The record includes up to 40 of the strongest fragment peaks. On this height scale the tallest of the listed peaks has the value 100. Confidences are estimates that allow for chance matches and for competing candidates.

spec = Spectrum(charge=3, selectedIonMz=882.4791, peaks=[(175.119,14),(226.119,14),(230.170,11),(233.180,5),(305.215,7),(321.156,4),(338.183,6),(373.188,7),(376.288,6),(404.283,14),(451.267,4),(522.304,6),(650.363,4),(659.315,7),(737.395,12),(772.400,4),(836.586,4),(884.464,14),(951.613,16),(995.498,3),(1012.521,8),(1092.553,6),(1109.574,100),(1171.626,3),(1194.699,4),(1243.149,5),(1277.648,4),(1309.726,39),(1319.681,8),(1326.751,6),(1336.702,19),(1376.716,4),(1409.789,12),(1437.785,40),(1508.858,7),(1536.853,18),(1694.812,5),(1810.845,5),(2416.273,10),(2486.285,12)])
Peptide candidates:
1. [+304.2071]-VK[+304.2071]DENDQVPQFSQAIYR	99%
Modified residues: a TMTpro tag on the N-terminus and a TMTpro tag on K2
Formula: C105[13C]14H187N27[15N]4O36
Calculated monoisotopic mass: 2644.4106 Da
Error: +1.8 ppm
Intensity explained: 86%
Bond coverage: 15 of 16
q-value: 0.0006
Taxon: Mus musculus
Observed mass: 2644.415 Da
Termini: one end was not made by the enzyme
Order not fixed by the main ion series: E4-N5
Peak labels:
1109.574 → y9
1437.785 → b7
1309.726 → b6
1336.702 → y11
1536.853 → b8
951.613 → b3
226.119 → internal PQ
404.283 → b1
884.464 → y7
175.119 → y1
737.395 → y6
1409.789 → a7
1012.521 → y8
1319.681 → y11-17
659.315 → internal PQFSQA
373.188 → internal PQF
305.215 → tag ion
1508.858 → a8
522.304 → y4
1092.553 → y9-17
338.183 → y2
376.288 → a1
1694.812 → y14
650.363 → y5
321.156 → y2-17
836.586 → b2
451.267 → y3
1194.699 → b5
995.498 → y8-17

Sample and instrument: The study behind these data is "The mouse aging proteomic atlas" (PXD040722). Taxonomy: Mus musculus. Recorded for this sample: strain: C57BL/6J; genotype: wild type; mixed in run: ages 6, 15, 24 and 30 months. Proteolysis: trypsin. Recorded on Orbitrap Fusion Lumos.